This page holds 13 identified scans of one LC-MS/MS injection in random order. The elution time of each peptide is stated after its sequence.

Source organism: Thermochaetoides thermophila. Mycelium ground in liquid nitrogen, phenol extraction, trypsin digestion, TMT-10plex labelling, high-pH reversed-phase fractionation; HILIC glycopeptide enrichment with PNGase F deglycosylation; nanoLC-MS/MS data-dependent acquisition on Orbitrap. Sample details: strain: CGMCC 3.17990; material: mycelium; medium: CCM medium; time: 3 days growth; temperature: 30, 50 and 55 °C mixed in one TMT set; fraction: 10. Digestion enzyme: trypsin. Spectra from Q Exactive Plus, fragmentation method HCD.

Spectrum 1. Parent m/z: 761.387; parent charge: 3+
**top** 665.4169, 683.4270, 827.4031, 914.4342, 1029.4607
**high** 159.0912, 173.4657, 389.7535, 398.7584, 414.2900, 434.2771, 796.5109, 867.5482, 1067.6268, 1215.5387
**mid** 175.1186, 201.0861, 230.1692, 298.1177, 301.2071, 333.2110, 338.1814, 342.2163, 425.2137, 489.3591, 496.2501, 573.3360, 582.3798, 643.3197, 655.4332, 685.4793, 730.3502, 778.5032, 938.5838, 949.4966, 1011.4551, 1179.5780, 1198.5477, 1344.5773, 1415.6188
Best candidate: [TMT6plex]-ALPATLAAEWDSPSFASYR
Confidence: probable
Marked peaks:
- 159.0912: W immonium
- 175.1186: y1
- 201.0861: internal AE
- 230.1692: intact tag
- 301.2071: b1
- 338.1814: y2
- 414.2900: b2
- 425.2137: y3
- 496.2501: y4
- 582.3798: b4
- 643.3197: y5
- 655.4332: a5
- 665.4169: b5-H2O
- 683.4270: b5
- 730.3502: y6
- 778.5032: b6-H2O
- 796.5109: b6
- 827.4031: y7
- 867.5482: b7
- 914.4342: y8
- 938.5838: b8
- 1011.4551: y9-H2O
- 1029.4607: y9
- 1067.6268: b9
- 1215.5387: y10
- 1344.5773: y11
- 1415.6188: y12
Eluted at 32.8 min

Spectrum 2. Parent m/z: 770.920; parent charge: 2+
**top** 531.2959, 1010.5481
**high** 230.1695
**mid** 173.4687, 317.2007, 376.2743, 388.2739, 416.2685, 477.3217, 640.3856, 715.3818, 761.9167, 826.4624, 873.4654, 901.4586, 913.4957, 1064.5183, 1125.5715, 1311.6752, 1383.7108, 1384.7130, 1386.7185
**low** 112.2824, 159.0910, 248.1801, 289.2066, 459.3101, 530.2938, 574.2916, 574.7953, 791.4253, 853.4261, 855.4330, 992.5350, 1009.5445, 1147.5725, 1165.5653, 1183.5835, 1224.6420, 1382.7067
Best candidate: [TMT6plex]-SVDPSWYTK[TMT6plex]
Confidence: confident
Marked peaks:
- 159.0910: W immonium
- 230.1695: intact tag
- 289.2066: a1
- 317.2007: b1
- 376.2743: y1
- 388.2739: a2
- 416.2685: b2
- 459.3101: y2-H2O
- 477.3217: y2
- 531.2959: b3
- 640.3856: y3
- 715.3818: b5
- 761.9167: prec-H2O^2
- 826.4624: y4
- 873.4654: a6
- 901.4586: b6
- 913.4957: y5
- 992.5350: y6-H2O
- 1010.5481: y6
- 1064.5183: b7
- 1125.5715: y7
- 1165.5653: b8
- 1224.6420: y8
Eluted at 22.3 min

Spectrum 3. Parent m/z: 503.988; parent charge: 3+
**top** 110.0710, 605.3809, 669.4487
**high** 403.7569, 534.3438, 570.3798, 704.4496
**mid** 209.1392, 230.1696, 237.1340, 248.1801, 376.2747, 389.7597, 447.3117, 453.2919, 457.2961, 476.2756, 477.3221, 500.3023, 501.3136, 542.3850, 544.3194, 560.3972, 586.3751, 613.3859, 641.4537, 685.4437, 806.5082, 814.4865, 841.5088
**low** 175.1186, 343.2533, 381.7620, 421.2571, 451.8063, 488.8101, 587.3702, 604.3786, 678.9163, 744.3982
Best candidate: [TMT6plex]-LNIVHVAGTK[TMT6plex]
Confidence: confident
Marked peaks:
- 110.0710: H immonium
- 209.1392: internal VH-CO
- 230.1696: intact tag
- 237.1340: internal VH
- 343.2533: b1
- 376.2747: y1
- 403.7569: b5^2
- 421.2571: y6^2
- 453.2919: b6^2
- 457.2961: b2
- 477.3221: y2
- 488.8101: b7^2
- 534.3438: y3
- 542.3850: a3
- 570.3798: b3
- 587.3702: y4-H2O
- 605.3809: y4
- 641.4537: a4
- 669.4487: b4
- 704.4496: y5
- 806.5082: b5
- 841.5088: y6
Looks chimeric with: [TMT6plex]-IVGSVEHIAK[TMT6plex], 3+, precursor 504.32. Ions: y2 447.3117, y3 560.3972, b4 586.3751, b5 685.4437, b6 814.4865
Eluted at 18.6 min

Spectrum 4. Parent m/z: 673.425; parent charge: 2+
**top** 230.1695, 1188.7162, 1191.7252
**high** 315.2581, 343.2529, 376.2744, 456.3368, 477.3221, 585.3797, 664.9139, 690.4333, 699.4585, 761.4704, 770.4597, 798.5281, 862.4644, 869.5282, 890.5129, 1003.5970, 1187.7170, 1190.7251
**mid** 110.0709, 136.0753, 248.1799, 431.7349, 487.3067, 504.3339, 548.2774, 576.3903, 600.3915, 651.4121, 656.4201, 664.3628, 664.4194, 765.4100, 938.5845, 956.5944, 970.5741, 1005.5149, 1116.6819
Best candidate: [TMT6plex]-LLEANVTK[TMT6plex]
Confidence: confident
Marked peaks:
- 230.1695: intact tag
- 315.2581: a1
- 343.2529: b1
- 376.2744: y1
- 456.3368: b2
- 477.3221: y2
- 576.3903: y3
- 585.3797: b3
- 656.4201: b4
- 664.4194: prec-H2O^2
- 664.9139: prec-NH3^2
- 690.4333: y4
- 761.4704: y5
- 770.4597: b5
- 869.5282: b6
- 890.5129: y6
- 970.5741: b7
- 1003.5970: y7
Eluted at 20.9 min

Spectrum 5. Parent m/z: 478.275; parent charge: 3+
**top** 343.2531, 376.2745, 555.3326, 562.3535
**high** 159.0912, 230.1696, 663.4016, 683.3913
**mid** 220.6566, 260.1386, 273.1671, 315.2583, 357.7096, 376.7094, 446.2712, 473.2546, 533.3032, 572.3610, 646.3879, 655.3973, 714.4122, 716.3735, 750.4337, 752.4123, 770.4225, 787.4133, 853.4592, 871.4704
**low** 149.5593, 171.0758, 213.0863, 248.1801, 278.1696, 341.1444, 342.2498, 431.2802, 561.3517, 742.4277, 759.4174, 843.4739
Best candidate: [TMT6plex]-IPDQSTWK[TMT6plex]
Confidence: confident
Marked peaks:
- 159.0912: W immonium
- 213.0863: internal PD
- 230.1696: intact tag
- 273.1671: y2-NH3^2
- 315.2583: a1
- 341.1444: internal PDQ
- 343.2531: b1
- 376.2745: y1
- 555.3326: b3
- 562.3535: y2
- 655.3973: a4
- 663.4016: y3
- 683.3913: b4
- 742.4277: a5
- 750.4337: y4
- 752.4123: b5-H2O
- 770.4225: b5
- 843.4739: a6
- 853.4592: b6-H2O
- 871.4704: b6
Eluted at 21.1 min

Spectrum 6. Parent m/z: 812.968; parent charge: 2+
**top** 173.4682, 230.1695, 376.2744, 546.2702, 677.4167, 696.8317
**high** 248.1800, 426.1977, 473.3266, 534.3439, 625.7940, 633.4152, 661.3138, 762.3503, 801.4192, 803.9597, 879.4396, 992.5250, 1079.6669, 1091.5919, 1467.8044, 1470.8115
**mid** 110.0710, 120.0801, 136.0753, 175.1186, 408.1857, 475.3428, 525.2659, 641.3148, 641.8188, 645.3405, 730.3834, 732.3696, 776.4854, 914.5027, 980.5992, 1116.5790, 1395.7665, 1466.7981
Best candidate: [TMT6plex]-GGSDVSFIVGTK[TMT6plex]
Confidence: confident
Marked peaks:
- 120.0801: F immonium
- 230.1695: intact tag
- 376.2744: y1
- 534.3439: y3
- 546.2702: b4
- 633.4152: y4
- 645.3405: b5
- 732.3696: b6
- 803.9597: prec-H2O^2
- 879.4396: b7
- 980.5992: y7
- 992.5250: b8
- 1079.6669: y8
- 1091.5919: b9
Looks chimeric with: [TMT6plex]-ADRDESSPYAAMLAAQDVAAR, 3+, precursor 813.07. Ions: y1 175.1186, y7 730.3834, y8 801.4192, y9 914.5027, y11 1116.5790
Eluted at 23.9 min

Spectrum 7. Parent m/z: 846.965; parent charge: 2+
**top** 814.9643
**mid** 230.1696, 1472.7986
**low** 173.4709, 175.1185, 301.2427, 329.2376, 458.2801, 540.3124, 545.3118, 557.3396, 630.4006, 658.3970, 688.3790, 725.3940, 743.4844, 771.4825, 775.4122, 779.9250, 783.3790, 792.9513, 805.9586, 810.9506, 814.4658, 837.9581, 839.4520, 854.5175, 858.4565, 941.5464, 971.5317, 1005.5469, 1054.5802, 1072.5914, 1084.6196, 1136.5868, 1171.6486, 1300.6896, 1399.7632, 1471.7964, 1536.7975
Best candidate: [TMT6plex]-VESILM[Oxidation]SMPLTAR
Confidence: confident
Marked peaks:
- 175.1185: y1
- 230.1696: intact tag
- 301.2427: a1
- 329.2376: b1
- 458.2801: b2
- 540.3124: y5-NH3
- 545.3118: b3
- 557.3396: y5
- 630.4006: a4
- 658.3970: b4
- 688.3790: y6
- 743.4844: a5
- 771.4825: b5
- 775.4122: y7
- 814.9643: prec-CH4SO^2
- 837.9581: prec-H2O^2
- 854.5175: b6-CH4SO
- 941.5464: b7-CH4SO
- 971.5317: y9-CH4SO
- 1005.5469: b7
- 1072.5914: b8-CH4SO
- 1084.6196: y10-CH4SO
- 1136.5868: b8
- 1171.6486: y11-CH4SO
- 1300.6896: y12-CH4SO
Eluted at 32.0 min

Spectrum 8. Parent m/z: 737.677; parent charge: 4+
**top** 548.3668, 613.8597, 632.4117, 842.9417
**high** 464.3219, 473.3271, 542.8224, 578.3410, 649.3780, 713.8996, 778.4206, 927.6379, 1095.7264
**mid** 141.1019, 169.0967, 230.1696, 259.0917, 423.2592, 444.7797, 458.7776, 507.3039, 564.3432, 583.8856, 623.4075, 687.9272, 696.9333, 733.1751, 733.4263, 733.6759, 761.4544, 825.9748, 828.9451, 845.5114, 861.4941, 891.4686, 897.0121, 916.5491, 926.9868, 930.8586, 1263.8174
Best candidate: [TMT6plex]-K[TMT6plex]EEAPAAAAEEEPAPAPK[TMT6plex]PK[TMT6plex]
Confidence: confident
Marked peaks:
- 141.1019: internal AP-CO
- 169.0967: internal AP
- 230.1696: intact tag
- 259.0917: internal EE
- 423.2592: b3^2
- 458.7776: b4^2
- 464.3219: y4^2
- 473.3271: y2
- 507.3039: b5^2
- 542.8224: b6^2
- 548.3668: y6^2
- 578.3410: b7^2
- 583.8856: y7^2
- 613.8597: b8^2
- 623.4075: internal PAPK[TMT6plex]
- 632.4117: y8^2
- 649.3780: b9^2
- 687.9272: y9-H2O^2
- 696.9333: y9^2
- 713.8996: b10^2
- 733.1751: prec-H2O^4
- 733.4263: prec-NH3^4
- 733.6759: prec-NH3^4+i
- 761.4544: y10^2
- 778.4206: b11^2
- 825.9748: y11^2
- 842.9417: b12^2
- 845.5114: b3
- 861.4941: y12^2
- 891.4686: b13^2
- 897.0121: y13^2
- 916.5491: b4
- 926.9868: b14^2
- 927.6379: y4
- 1095.7264: y6
- 1263.8174: y8
Eluted at 12.8 min

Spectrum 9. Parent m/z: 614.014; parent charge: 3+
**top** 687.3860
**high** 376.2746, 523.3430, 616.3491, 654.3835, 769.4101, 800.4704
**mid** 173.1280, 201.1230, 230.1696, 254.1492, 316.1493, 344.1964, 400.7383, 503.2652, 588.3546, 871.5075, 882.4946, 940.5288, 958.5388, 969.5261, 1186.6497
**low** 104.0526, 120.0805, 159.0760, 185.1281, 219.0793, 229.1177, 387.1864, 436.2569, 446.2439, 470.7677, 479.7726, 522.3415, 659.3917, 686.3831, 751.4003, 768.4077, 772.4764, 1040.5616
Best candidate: [TMT6plex]-SEGIALASLDMFK[TMT6plex]
Confidence: confident
Marked peaks:
- 104.0526: M immonium
- 120.0805: F immonium
- 159.0760: internal AS
- 173.1280: internal SL-CO
- 185.1281: internal IA
- 201.1230: internal SL
- 229.1177: internal LD
- 230.1696: intact tag
- 316.1493: internal SLD
- 376.2746: y1
- 387.1864: internal ASLD
- 446.2439: b2
- 503.2652: b3
- 523.3430: y2
- 588.3546: a4
- 616.3491: b4
- 654.3835: y3
- 659.3917: a5
- 687.3860: b5
- 751.4003: y4-H2O
- 769.4101: y4
- 772.4764: a6
- 800.4704: b6
- 871.5075: b7
- 882.4946: y5
- 940.5288: b8-H2O
- 958.5388: b8
- 969.5261: y6
- 1040.5616: y7
- 1186.6497: b10
Eluted at 33.5 min

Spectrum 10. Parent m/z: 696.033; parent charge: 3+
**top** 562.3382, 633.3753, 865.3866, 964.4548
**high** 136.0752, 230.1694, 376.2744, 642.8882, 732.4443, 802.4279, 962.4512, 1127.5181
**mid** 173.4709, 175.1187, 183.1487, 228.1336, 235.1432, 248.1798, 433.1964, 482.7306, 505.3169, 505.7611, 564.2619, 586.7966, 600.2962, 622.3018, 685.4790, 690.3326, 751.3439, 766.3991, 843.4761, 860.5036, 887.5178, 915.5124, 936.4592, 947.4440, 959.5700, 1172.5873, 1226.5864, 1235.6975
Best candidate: [TMT6plex]-DNYENVYVQVAGEK[TMT6plex]
Confidence: confident
Marked peaks:
- 136.0752: Y immonium
- 228.1336: internal VQ
- 230.1694: intact tag
- 376.2744: y1
- 505.3169: y2
- 562.3382: y3
- 622.3018: b3
- 633.3753: y4
- 732.4443: y5
- 751.3439: b4
- 843.4761: y6-NH3
- 860.5036: y6
- 865.3866: b5
- 936.4592: a6
- 959.5700: y7
- 964.4548: b6
- 1127.5181: b7
- 1226.5864: b8
Eluted at 23.8 min

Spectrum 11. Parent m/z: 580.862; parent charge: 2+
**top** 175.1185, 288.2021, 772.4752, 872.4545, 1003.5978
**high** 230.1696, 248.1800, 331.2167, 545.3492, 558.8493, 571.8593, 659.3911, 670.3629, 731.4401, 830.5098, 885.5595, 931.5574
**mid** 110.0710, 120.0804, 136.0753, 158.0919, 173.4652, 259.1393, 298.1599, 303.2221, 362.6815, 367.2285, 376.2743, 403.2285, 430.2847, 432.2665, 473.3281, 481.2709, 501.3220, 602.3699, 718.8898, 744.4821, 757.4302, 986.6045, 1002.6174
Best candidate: [TMT6plex]-TVATGLITR
Confidence: confident
Marked peaks:
- 158.0919: y1-NH3
- 175.1185: y1
- 230.1696: intact tag
- 259.1393: y2-NH3
- 303.2221: a1
- 331.2167: b1
- 430.2847: b2
- 473.3281: a3
- 501.3220: b3
- 571.8593: prec-H2O^2
- 602.3699: b4
- 659.3911: b5
- 731.4401: y7
- 744.4821: a6
- 772.4752: b6
- 830.5098: y8
- 885.5595: b7
- 986.6045: b8
Eluted at 17.3 min

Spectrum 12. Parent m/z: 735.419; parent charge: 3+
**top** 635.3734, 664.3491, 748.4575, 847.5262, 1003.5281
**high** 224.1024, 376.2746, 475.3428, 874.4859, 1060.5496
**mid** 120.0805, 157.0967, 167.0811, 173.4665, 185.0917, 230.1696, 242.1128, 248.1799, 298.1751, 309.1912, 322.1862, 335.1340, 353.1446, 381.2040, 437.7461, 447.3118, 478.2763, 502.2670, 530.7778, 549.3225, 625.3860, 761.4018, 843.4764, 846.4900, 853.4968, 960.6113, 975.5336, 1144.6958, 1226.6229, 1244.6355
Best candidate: [TMT6plex]-ATFDPLEGPSIVIC[Carbamidomethyl]VK[TMT6plex]
Confidence: confident
Marked peaks:
- 120.0805: F immonium
- 157.0967: internal PS-CO
- 167.0811: internal PS-H2O
- 185.0917: internal PS
- 224.1024: internal GPS-H2O
- 230.1696: intact tag
- 242.1128: internal GPS
- 298.1751: internal PSI
- 376.2746: y1
- 475.3428: y2
- 549.3225: b3
- 635.3734: y3
- 664.3491: b4
- 748.4575: y4
- 761.4018: b5
- 846.4900: a6
- 847.5262: y5
- 874.4859: b6
- 960.6113: y6
- 975.5336: a7
- 1003.5281: b7
- 1060.5496: b8
- 1144.6958: y8
- 1226.6229: b10-H2O
- 1244.6355: b10
Eluted at 32.8 min

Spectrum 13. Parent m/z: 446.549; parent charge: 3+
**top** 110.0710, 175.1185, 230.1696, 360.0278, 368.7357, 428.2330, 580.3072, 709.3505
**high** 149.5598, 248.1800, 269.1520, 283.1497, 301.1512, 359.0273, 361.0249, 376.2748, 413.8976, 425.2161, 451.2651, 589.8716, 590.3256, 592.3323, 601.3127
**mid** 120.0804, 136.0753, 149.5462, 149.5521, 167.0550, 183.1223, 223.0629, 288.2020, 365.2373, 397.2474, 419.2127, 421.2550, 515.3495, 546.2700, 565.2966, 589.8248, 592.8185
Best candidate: [TMT6plex]-M[Oxidation]DHEEYIR
Confidence: confident
Marked peaks:
- 110.0710: H immonium
- 136.0753: Y immonium
- 175.1185: y1
- 230.1696: intact tag
- 288.2020: y2
- 425.2161: prec-CH4SO^3
- 428.2330: b2-CH4SO
- 451.2651: y3
- 580.3072: y4
- 709.3505: y5
Eluted at 9.0 min